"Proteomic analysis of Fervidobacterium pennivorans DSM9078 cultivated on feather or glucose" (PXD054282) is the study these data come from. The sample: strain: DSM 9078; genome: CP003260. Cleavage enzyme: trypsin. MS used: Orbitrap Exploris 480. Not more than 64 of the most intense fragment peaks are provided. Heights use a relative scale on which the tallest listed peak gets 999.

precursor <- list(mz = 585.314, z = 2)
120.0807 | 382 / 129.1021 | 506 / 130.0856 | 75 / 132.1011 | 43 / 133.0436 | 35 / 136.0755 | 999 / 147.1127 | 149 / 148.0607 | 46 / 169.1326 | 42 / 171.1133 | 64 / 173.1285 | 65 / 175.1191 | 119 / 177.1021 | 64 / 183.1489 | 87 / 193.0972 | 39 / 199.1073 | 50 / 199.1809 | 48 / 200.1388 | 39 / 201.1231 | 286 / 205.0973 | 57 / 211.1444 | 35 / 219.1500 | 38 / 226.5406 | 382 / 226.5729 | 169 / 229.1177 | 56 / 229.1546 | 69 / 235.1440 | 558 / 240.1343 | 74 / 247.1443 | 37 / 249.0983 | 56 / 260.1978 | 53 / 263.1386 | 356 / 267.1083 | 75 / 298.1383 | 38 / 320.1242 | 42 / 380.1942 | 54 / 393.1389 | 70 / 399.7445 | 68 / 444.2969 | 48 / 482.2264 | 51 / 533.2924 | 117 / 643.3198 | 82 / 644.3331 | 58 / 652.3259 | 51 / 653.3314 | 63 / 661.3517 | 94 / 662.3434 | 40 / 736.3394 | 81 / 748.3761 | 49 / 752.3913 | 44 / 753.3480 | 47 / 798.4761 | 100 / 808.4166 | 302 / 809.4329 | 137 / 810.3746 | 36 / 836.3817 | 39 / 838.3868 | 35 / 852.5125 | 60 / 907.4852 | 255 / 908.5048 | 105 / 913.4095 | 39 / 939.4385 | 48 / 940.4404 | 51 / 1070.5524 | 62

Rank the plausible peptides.
VYVFQGSLEK
P(correct): 0.98

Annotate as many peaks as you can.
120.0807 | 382 imm(F) / 129.1021 | 506 y1-H2O / 130.0856 | 75 y1-NH3 / 132.1011 | 43 n/a / 133.0436 | 35 n/a / 136.0755 | 999 imm(Y) / 147.1127 | 149 y1 / 148.0607 | 46 n/a / 169.1326 | 42 n/a / 171.1133 | 64 n/a / 173.1285 | 65 int SL-CO / 175.1191 | 119 n/a / 177.1021 | 64 n/a / 183.1489 | 87 n/a / 193.0972 | 39 n/a / 199.1073 | 50 n/a / 199.1809 | 48 n/a / 200.1388 | 39 n/a / 201.1231 | 286 int SL / 205.0973 | 57 n/a / 211.1444 | 35 n/a / 219.1500 | 38 int VF-CO / 226.5406 | 382 n/a / 226.5729 | 169 n/a / 229.1177 | 56 n/a / 229.1546 | 69 n/a / 235.1440 | 558 a2 / 240.1343 | 74 n/a / 247.1443 | 37 int VF / 249.0983 | 56 n/a / 260.1978 | 53 n/a / 263.1386 | 356 b2 / 267.1083 | 75 n/a / 298.1383 | 38 n/a / 320.1242 | 42 n/a / 380.1942 | 54 n/a / 393.1389 | 70 n/a / 399.7445 | 68 n/a / 444.2969 | 48 n/a / 482.2264 | 51 n/a / 533.2924 | 117 y5 / 643.3198 | 82 n/a / 644.3331 | 58 n/a / 652.3259 | 51 n/a / 653.3314 | 63 n/a / 661.3517 | 94 y6 / 662.3434 | 40 n/a / 736.3394 | 81 n/a / 748.3761 | 49 n/a / 752.3913 | 44 n/a / 753.3480 | 47 n/a / 798.4761 | 100 n/a / 808.4166 | 302 y7 / 809.4329 | 137 n/a / 810.3746 | 36 n/a / 836.3817 | 39 n/a / 838.3868 | 35 n/a / 852.5125 | 60 n/a / 907.4852 | 255 y8 / 908.5048 | 105 n/a / 913.4095 | 39 n/a / 939.4385 | 48 n/a / 940.4404 | 51 n/a / 1070.5524 | 62 y9

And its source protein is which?
Carbohydrate ABC transporter substrate-binding protein, CUT1 family (Ferpe_0447, H9UAP4), residues 505 to 514.

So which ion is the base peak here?
The peak at m/z 136.0755 comes from imm(Y), that is, the immonium ion of tyrosine.

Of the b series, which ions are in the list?
b2.